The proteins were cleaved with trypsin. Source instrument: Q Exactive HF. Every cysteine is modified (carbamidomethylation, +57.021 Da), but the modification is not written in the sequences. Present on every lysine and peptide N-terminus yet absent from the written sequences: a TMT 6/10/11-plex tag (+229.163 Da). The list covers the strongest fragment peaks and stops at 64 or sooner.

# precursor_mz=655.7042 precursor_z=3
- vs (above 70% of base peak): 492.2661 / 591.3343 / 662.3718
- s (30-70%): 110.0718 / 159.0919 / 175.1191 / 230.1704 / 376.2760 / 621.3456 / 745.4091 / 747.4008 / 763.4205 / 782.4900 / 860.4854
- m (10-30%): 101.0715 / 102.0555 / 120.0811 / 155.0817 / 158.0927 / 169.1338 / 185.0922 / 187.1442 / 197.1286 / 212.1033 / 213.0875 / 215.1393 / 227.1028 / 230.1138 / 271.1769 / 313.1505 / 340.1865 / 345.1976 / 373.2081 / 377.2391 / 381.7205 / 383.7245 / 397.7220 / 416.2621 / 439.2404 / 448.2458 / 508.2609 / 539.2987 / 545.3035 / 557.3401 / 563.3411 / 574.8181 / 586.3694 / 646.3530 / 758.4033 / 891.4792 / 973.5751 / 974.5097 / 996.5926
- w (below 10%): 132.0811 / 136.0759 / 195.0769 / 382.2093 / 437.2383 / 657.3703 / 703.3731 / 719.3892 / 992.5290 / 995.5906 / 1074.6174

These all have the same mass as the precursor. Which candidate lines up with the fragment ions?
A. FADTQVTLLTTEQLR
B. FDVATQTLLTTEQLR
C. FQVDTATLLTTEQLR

Choose B, FDVATQTLLTTEQLR. Match counts for b and y ions: 11 for A, 15 for B and 12 for C.

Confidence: 0.99
Interpreted peaks: 101.0715 = imm Q; 102.0555 = imm E; 120.0811 = imm F; 158.0927 = y1-NH3; 175.1191 = y1; 187.1442 = int(TL-CO); 197.1286 = int(TL-H2O); 212.1033 = int(TQ-H2O); 215.1393 = int(TL); 230.1138 = int(TQ); 230.1704 = cleaved tag; 271.1769 = y2-NH3; 377.2391 = b1; 416.2621 = y3; 492.2661 = b2; 545.3035 = y4; 563.3411 = a3; 591.3343 = b3; 646.3530 = y5; 662.3718 = b4; 745.4091 = b5-H2O; 747.4008 = y6; 763.4205 = b5; 860.4854 = y7; 891.4792 = b6; 973.5751 = y8; 974.5097 = b7-H2O; 992.5290 = b7; 1074.6174 = y9
Probably mixed in: DYLHLPPEIVPATLR, 3+, precursor 655.05. Ions: 508.2609 = b2; 557.3401 = y5; 621.3456 = b3; 758.4033 = b4; 995.5906 = y9